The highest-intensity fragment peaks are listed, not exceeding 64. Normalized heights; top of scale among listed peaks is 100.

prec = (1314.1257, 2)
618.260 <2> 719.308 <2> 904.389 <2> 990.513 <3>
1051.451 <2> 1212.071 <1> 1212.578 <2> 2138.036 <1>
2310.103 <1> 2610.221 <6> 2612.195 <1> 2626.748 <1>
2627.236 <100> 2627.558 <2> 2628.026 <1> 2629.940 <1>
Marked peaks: 618.260 (y6); 719.308 (y7 +T); 904.389 (y9 +GQ); 1051.451 (y10 +F); 990.513 (b9); 2138.036 (b20); 1212.071 (b23^2 +GNN); 2627.236 (precursor); 1212.578 (b23^2 isotope)
First choice: SGPFGQLFRPDNFIFGQTGAGNNW
Chance of being right: 90%
Other contenders: none
Chemical formula: C121H167N33O34; Calculated monoisotopic mass: 2626.2353 Da; Error: +0.6 ppm; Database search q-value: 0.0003; Source protein: Tubulin beta-6 chain (Tubb6, Q922F4); Residues: 78-101

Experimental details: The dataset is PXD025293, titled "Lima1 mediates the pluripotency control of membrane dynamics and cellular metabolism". Taxon: Mus musculus. The enzyme used for digestion was trypsin. Instrument = timsTOF Pro. Peaks come from MaxQuant's processed lists, in which most multiply charged fragments are given as 1+.